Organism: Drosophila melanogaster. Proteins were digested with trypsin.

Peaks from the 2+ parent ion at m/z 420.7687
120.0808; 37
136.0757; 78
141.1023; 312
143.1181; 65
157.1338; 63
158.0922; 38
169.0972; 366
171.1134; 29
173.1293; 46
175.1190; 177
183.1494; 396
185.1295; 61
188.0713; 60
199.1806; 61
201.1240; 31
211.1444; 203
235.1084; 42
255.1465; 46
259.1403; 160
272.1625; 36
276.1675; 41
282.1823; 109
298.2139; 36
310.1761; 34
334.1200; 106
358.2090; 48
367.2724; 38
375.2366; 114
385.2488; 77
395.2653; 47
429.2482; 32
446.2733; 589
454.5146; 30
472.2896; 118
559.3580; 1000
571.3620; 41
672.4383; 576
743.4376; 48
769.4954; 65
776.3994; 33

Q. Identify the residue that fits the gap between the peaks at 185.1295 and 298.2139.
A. A gap of 113.0844 fits leucine or isoleucine (L/I), residue mass 113.0841.

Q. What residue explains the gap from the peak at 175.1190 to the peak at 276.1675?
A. gap=101.0485; residue=threonine (T); residue mass=101.0477

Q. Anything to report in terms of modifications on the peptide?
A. No, there is none to report.

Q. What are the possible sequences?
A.
1. ALIPAVTR, probability 99%

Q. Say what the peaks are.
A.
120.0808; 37 [?]
136.0757; 78 [?]
141.1023; 312 [?]
143.1181; 65 [?]
157.1338; 63 [a2]
158.0922; 38 [y1-NH3]
169.0972; 366 [?]
171.1134; 29 [?]
173.1293; 46 [?]
175.1190; 177 [y1]
183.1494; 396 [?]
185.1295; 61 [b2]
188.0713; 60 [?]
199.1806; 61 [?]
201.1240; 31 [?]
211.1444; 203 [?]
235.1084; 42 [?]
255.1465; 46 [?]
259.1403; 160 [y2-NH3]
272.1625; 36 [y5 2+]
276.1675; 41 [y2]
282.1823; 109 [internal IPA]
298.2139; 36 [b3]
310.1761; 34 [?]
334.1200; 106 [?]
358.2090; 48 [y3-NH3]
367.2724; 38 [a4]
375.2366; 114 [y3]
385.2488; 77 [y7 2+]
395.2653; 47 [b4]
429.2482; 32 [y4-NH3]
446.2733; 589 [y4]
454.5146; 30 [?]
472.2896; 118 [?]
559.3580; 1000 [?]
571.3620; 41 [?]
672.4383; 576 [?]
743.4376; 48 [?]
769.4954; 65 [y7]
776.3994; 33 [?]